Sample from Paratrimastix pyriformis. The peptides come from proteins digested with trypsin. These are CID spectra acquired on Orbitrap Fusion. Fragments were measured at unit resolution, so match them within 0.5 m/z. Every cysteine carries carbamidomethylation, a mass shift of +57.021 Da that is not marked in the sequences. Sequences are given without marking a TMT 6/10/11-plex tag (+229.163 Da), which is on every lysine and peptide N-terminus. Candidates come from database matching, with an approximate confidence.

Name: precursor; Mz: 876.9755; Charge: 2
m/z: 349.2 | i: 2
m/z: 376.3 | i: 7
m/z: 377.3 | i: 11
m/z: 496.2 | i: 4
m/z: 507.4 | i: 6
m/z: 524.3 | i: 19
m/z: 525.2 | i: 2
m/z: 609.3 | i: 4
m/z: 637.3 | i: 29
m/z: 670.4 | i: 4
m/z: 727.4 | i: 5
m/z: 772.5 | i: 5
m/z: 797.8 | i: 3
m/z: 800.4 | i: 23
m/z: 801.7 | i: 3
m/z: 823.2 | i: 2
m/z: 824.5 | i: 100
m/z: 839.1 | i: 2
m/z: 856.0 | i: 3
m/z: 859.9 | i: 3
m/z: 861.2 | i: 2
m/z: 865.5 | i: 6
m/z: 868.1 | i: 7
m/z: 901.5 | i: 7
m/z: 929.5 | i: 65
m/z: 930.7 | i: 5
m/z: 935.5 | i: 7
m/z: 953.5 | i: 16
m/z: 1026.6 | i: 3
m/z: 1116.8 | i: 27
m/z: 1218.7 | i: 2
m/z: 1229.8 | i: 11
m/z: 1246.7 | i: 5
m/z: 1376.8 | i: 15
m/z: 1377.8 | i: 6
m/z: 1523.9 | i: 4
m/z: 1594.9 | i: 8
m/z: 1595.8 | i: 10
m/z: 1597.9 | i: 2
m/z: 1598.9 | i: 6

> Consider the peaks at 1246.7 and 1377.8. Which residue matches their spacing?
Gap: 131.1 | Match: methionine (M) | Residue mass: 131.0

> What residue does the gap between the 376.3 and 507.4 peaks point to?
The residue matching the gap of 131.1 is methionine (M), residue mass 131.0.

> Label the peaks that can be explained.
349.2 a1
376.3 y1
377.3 b1
496.2 a2
507.4 y2
524.3 b2
525.2 b2 isotope
637.3 b3
670.4 y3
727.4 y4
772.5 a4
800.4 b4
824.5 y5
868.1 precursor-H2O²⁺
901.5 a5
929.5 b5
935.5 y6-H2O
953.5 y6
1026.6 b6
1116.8 y7
1218.7 a8
1229.8 y8
1246.7 b8
1376.8 y9
1377.8 b9

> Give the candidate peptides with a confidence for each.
{"FFLYEPGYMK": "very strong"}

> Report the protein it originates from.
7-dehydrocholesterol reductase (PAPYR_4386, A0ABQ8UK92), residues 240 to 249.

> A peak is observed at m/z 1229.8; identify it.
Identity of m/z 1229.8: y8 - the last 8 residues (LYEPGYMK), charge 1+.

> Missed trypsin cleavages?
The peptide contains none.